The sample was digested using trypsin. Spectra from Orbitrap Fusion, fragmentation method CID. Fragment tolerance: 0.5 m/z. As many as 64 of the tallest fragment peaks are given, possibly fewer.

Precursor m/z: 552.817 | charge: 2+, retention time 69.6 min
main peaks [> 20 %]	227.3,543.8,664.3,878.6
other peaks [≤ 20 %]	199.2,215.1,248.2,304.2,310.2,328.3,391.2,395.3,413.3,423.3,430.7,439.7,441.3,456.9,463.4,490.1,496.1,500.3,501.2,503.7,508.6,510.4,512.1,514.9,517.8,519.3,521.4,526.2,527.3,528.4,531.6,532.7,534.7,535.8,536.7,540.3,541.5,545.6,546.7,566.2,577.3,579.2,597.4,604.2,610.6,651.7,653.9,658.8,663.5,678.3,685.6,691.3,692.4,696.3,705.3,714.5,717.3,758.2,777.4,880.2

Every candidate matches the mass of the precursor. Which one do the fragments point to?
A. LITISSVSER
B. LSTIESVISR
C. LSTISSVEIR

Candidate A: LITISSVSER. Totals of matched b and y ions: 14 for A, 2 for B and 1 for C.

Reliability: 0.99
What each peak is:
199.2  a_2
227.3  b_2
304.2  y_2
310.2  b_3-H2O
328.3  b_3
391.2  y_3
413.3  a_4
423.3  b_4-H2O
439.7  y_8++
441.3  b_4
490.1  y_4
510.4  b_5-H2O
528.4  b_5
543.8  precursor-H2O++
577.3  y_5
597.4  b_6-H2O
664.3  y_6
714.5  b_7
777.4  y_7
878.6  y_8